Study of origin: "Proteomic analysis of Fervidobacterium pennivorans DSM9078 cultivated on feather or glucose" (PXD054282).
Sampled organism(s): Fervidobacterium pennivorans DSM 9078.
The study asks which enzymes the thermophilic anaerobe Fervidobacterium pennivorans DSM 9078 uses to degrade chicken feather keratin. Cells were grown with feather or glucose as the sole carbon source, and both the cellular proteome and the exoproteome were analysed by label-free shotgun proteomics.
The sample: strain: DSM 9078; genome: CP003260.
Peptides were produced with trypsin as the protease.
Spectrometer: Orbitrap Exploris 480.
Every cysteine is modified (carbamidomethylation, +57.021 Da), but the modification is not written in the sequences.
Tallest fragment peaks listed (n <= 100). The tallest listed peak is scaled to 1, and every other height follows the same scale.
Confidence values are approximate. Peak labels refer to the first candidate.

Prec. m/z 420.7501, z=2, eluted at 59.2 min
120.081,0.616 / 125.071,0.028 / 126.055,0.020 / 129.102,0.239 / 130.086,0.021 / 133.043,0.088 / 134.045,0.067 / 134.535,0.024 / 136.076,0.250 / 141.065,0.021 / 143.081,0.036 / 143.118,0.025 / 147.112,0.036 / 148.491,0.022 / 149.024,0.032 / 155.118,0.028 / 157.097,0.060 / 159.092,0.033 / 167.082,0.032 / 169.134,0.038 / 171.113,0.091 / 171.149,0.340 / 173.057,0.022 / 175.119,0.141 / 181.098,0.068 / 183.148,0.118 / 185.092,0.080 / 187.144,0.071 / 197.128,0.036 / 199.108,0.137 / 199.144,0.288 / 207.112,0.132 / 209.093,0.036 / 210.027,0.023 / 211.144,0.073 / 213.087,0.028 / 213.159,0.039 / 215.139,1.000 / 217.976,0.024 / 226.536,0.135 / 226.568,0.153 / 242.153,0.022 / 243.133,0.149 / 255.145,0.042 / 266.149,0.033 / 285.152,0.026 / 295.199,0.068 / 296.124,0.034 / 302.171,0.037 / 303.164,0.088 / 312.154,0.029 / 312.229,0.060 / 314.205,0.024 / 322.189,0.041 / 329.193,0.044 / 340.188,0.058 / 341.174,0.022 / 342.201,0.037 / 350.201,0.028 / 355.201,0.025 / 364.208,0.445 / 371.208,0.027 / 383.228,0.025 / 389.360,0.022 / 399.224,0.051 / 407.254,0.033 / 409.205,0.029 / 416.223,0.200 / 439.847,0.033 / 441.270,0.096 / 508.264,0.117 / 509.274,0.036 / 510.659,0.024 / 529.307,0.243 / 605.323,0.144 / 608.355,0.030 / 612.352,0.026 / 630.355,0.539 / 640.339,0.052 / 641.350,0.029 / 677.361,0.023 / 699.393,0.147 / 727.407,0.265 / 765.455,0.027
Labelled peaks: 175.119 is y1 +R; 329.193 is y3 +GP; 416.223 is y4 +S; 529.307 is y5 +L; 630.355 is y6 +T; 727.407 is y7 +P; 364.208 is y7^2+; 211.144 is b2 +LP; 255.145 is y2-NH3; 355.201 is y7-H2O^2+; 183.148 is a2; 302.171 is internal TLS; 399.224 is internal PTLS
Proposed sequence: LPTLSGPR (50%) / IPTLSGPR (50%)
These differ only by I and L, which have the same mass.
Precursor neutral mass: 839.486 Da